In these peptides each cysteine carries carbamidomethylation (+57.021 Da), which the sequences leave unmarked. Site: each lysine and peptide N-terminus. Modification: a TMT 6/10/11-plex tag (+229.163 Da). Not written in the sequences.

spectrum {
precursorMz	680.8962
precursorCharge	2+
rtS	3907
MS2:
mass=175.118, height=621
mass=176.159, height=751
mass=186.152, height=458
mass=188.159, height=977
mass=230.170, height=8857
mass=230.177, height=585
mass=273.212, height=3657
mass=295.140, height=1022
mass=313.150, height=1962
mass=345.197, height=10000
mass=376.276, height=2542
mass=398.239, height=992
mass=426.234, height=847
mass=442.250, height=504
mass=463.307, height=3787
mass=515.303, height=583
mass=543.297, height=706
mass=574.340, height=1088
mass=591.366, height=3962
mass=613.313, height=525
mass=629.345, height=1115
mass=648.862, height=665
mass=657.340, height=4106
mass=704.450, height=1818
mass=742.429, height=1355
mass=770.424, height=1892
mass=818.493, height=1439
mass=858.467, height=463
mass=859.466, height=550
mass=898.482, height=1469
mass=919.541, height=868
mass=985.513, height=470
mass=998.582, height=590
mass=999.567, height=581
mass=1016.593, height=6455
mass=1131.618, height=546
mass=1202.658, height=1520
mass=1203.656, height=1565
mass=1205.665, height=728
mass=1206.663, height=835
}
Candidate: DPTNIQSK (confidence 99%)
Modifications: only the fixed ones; Chemical formula: C53[13C]8H103N13[15N]2O19; Mass error: +1.1 ppm; Share of listed intensity explained: 79%; Source protein: Spectrin alpha chain, non-erythrocytic 1 (SPTAN1, A0A0B8RZ36); Species: Sus scrofa; Stretches of unproven order: none
Peak annotations: y1 (376.276); y2 (463.307); y3 (591.366); y4 (704.450); y5 (818.493); y6 (919.541); y7 (1016.593); b1 (345.197); b2 (442.250); b3 (543.297); b4 (657.340); b5 (770.424); b6 (898.482); b7 (985.513); y3-17 (574.340); y7-18 (998.582); y7-17 (999.567); a3 (515.303); a4 (629.345); a5 (742.429); PTN-18 internal (295.140); PTN internal (313.150); PTNI internal (426.234); intact tag (230.170)

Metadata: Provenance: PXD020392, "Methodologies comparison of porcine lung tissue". The biological material was derived from Sus scrofa domesticus. Sample conditions: material: lung tissue; tmt mix: control and hydrogen sulfide inhalation lung samples; fraction: fraction 4. Proteins were subjected to digestion with trypsin. Spectra were acquired by HCD fragmentation; the instrument was Orbitrap Fusion Lumos.